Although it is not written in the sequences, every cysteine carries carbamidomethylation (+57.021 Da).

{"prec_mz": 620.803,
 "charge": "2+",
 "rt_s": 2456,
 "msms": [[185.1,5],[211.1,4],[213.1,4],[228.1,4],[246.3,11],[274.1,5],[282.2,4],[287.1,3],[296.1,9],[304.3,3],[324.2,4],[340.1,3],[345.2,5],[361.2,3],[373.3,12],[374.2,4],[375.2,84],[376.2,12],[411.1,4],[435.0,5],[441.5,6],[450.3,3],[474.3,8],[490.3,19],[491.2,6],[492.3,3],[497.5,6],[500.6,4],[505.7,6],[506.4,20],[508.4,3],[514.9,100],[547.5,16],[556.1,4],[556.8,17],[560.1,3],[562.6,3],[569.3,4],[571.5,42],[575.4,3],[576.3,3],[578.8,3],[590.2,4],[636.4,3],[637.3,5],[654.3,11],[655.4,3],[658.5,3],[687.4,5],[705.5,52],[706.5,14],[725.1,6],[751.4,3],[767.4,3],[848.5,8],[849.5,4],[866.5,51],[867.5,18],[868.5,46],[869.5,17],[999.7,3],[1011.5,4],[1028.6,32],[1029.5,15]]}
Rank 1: VLCYSKDARE
Probability correct: 99%
Alternative assignments: none
Elemental formula: C52H85N15O18S; Source protein: Fatty acid synthase subunit alpha (fas2, Q10289); Location: 79-88; Taxon: Schizosaccharomyces pombe; Neutral mass: 1239.591 Da; Residues the ladder does not order: S5-K6
Peak labels: 304.3 is y2; 375.2 is y3; 490.3 is y4; 705.5 is y6; 868.5 is y7; 1028.6 is y8; 514.9 is y8++; 571.5 is y9++; 213.1 is b2; 373.3 is b3; 751.4 is b6; 866.5 is b7; 547.5 is b9++; 287.1 is y2-NH3; 687.4 is y6-H2O; 1011.5 is y8-NH3; 848.5 is b7-H2O; 185.1 is a2; 345.2 is a3; 508.4 is a4; 374.2 is b3 M+1; 376.2 is y3 M+1; 491.2 is y4 M+1; 706.5 is y6 M+1; 867.5 is b7 M+1; 869.5 is y7 M+1; 1029.5 is y8 M+1

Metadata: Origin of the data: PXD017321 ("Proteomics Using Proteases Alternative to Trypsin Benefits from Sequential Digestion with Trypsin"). The specimen is from Schizosaccharomyces pombe OY26. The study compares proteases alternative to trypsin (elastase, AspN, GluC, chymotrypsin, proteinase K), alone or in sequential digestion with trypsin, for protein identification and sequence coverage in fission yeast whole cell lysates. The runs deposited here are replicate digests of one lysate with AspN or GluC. Sample details: strain: oy26; material: whole cell lysate; extract: in-gel digest with GluC. Protease used: Glu-C. Which instrument and fragmentation? LTQ Orbitrap Elite and CID. MS2 resolution: low (0.5 m/z tolerance).